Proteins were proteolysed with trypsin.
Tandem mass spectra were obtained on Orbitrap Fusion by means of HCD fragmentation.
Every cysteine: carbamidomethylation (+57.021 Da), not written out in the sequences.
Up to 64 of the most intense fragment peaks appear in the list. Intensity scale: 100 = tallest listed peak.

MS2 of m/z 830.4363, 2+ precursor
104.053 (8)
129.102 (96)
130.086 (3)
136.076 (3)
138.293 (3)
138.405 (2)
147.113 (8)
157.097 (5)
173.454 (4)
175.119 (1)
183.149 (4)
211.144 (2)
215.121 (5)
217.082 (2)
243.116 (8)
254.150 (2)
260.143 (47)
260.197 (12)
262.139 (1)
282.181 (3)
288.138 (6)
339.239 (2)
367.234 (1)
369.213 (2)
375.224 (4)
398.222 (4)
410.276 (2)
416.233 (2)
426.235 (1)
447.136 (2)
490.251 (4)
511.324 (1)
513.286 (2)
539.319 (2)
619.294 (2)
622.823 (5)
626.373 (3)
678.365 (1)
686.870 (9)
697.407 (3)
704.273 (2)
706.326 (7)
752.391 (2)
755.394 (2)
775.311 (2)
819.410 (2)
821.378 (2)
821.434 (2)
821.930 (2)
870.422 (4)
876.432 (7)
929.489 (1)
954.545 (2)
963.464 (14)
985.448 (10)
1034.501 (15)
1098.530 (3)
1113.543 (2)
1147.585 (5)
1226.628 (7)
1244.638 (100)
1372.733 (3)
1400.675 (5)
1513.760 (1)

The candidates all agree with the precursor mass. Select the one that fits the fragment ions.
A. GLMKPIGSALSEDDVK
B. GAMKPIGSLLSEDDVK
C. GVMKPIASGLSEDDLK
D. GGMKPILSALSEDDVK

Choice C, GVMKPIASGLSEDDLK.

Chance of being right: 99%
Identified fragments:
y_1	147.113
y_2	260.197
y_3	375.224
y_4	490.251
y_5	619.294
y_6	706.326
y_7	819.410
y_8	876.432
y_9	963.464
y_10	1034.501
y_11	1147.585
y_12	1244.638
y_12²⁺	622.823
y_13	1372.733
y_13²⁺	686.870
y_14²⁺	752.391
b_2	157.097
b_3	288.138
b_4	416.233
b_5	513.286
b_6	626.373
b_7	697.407
b_10	954.545
b_14	1400.675
b_15	1513.760
y_1-NH3	130.086
y_12-H2O	1226.628
b_4-H2O	398.222
a_2	129.102
a_3	260.143
p-H2O²⁺	821.434
p-NH3²⁺	821.930
PI-CO internal	183.149
PI internal	211.144
SE internal	217.082
PIA internal	282.181
KPI internal	339.239
PIAS internal	369.213
KPIA internal	410.276
PIASG internal	426.235
SEDD internal	447.136
PIASGL internal	539.319
Imm-M	104.053